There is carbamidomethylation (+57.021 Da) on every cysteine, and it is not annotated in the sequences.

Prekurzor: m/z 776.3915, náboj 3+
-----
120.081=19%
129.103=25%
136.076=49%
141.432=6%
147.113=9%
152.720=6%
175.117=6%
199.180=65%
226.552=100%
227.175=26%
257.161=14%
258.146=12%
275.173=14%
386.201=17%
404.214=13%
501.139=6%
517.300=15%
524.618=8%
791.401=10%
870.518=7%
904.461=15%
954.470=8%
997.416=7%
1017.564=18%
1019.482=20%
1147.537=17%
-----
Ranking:
1. IIEGKLESFYQDNCLLEQK (prob. 0.99)
PTMs: only the fixed ones
Elemental formula: C103H163N25O34S
Monoisotopic mass: 2326.1515 Da
Cleavages seen: 9 of 18
Protein match: Elongation factor Ts (tsf, A0A7V4KC80)
Residues: 143-161
Observed mass: 2326.153 Da
Peaks accounted for: 199.180 (a2), 136.076 (Y immonium), 227.175 (b2), 129.103 (y1-H2O), 1019.482 (y8), 120.081 (F immonium), 1017.564 (b9), 386.201 (y3-H2O), 1147.537 (y9), 517.300 (y4), 904.461 (y7), 275.173 (y2), 257.161 (y2-H2O), 404.214 (y3), 258.146 (y2-NH3), 147.113 (y1)

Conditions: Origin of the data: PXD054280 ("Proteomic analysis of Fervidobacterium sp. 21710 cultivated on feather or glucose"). Conditions of this sample: organism: Fervidobacterium sp; strain: DSM 21710; genome: CP126500. The proteins underwent trypsin digestion. Run on Orbitrap Exploris 480.